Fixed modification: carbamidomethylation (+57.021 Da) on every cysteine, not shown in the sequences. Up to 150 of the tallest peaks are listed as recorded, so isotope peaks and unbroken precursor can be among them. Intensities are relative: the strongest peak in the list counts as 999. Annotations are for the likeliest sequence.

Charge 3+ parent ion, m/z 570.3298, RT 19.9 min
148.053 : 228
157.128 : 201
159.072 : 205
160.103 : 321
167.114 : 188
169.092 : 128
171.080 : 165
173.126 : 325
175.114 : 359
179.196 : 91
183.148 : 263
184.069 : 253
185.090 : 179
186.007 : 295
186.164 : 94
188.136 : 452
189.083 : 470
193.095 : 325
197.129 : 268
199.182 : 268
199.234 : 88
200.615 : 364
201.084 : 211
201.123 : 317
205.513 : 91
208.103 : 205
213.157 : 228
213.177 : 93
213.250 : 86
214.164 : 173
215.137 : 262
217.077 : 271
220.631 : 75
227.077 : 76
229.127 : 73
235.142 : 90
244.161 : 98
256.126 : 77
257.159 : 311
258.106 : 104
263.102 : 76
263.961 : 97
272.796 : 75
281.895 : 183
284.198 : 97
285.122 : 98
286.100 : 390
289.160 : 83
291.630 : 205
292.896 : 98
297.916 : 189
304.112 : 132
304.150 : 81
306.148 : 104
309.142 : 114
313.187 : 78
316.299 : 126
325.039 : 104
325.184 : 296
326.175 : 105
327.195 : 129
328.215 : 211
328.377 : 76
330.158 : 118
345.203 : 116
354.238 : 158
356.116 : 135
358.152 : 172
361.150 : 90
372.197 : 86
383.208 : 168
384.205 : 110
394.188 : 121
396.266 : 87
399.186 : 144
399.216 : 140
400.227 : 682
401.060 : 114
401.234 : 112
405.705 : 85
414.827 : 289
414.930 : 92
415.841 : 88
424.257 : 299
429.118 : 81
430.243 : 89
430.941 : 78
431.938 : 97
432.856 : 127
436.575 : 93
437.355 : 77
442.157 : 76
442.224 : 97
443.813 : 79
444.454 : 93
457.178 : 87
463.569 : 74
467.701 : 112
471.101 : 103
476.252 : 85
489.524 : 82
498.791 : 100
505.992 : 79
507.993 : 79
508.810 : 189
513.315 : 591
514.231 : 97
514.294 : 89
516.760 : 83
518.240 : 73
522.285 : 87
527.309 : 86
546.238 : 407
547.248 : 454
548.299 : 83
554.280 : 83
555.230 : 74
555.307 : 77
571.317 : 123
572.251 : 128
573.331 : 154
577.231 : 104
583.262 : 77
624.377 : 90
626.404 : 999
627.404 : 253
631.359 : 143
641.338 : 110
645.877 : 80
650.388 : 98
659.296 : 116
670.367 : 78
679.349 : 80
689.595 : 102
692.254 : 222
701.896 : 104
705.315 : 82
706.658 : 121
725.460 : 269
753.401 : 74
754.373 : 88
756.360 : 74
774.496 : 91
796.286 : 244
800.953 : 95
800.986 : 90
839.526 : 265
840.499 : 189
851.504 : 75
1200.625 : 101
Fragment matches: 400.23 y3, 200.62 y3²⁺, 513.32 y4, 257.16 y4²⁺, 626.40 y5, 725.46 y6, 839.53 y7, 217.08 b2, 304.11 b3, 546.24 b5, 756.36 b7, 383.21 y3-NH3, 286.10 b3-H2O, 399.19 b4-H2O, 189.08 a2, 518.24 a5, 325.18 int(PIN), 401.23 y3 iso1, 627.40 y5 iso1
Candidate: SESLEIPINVILPQR as its M+1 isotope [55%]; or SESLEIPIN(deam)VILPQR [45%]

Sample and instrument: Sample conditions: treatment: dexamethasone + fluoxetine. Protease used: trypsin. Method used for fragmentation: CID.